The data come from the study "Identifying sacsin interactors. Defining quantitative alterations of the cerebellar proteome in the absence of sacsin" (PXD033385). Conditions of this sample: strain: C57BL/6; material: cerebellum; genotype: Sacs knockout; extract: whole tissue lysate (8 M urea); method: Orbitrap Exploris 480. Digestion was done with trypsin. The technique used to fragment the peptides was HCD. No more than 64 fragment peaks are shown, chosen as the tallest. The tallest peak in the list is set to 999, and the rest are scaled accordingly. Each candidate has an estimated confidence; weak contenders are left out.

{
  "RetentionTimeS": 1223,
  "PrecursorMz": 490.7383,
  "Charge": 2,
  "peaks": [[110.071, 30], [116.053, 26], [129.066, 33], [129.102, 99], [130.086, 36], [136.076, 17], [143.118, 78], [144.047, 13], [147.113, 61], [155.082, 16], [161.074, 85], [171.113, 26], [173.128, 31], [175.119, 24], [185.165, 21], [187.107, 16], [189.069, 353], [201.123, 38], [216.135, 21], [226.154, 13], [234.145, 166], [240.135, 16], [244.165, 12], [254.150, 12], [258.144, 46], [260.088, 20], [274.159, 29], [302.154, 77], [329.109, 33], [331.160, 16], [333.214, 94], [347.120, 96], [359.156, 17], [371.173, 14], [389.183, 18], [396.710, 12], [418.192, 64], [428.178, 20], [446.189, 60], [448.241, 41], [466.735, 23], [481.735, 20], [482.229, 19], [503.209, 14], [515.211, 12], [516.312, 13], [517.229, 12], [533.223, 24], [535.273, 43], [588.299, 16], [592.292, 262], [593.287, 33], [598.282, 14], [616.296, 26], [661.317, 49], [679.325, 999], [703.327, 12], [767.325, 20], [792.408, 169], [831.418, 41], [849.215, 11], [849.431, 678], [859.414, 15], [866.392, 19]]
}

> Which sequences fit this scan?
MGISGSDVSK
Confidence in the match: high, 99%

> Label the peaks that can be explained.
679.325: y7; 849.431: y9; 189.069: b2; 592.292: y6; 792.408: y8; 234.145: y2; 129.102: y1-H2O; 347.120: internal SGSD; 333.214: y3; 161.074: a2; 143.118: internal GI-CO; 302.154: b3; 147.113: y1; 661.317: y7-H2O; 258.144: internal GIS; 535.273: y5; 831.418: y9-H2O; 448.241: y4; 201.123: internal IS; 130.086: y1-NH3; 173.128: internal IS-CO; 274.159: a3; 171.113: internal GI; 216.135: y2-H2O; 260.088: internal GSD; 481.735: prec-H2O(2+); 482.229: prec-NH3(2+); 389.183: b4; 359.156: internal GSDV; 240.135: internal GIS-H2O; 331.160: y7-H2O(2+); 187.107: internal VS; 371.173: b4-H2O; 396.710: y8(2+)

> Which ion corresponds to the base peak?
The peak at m/z 679.325 is assigned to y7, which represents the last 7 residues (SGSDVSK), charge 1+.

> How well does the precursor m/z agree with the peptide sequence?
The computed m/z is 490.7395; the error is therefore -2.4 ppm.

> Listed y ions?
y1, y2, y3, y4, y5, y6, y7, y8 and y9.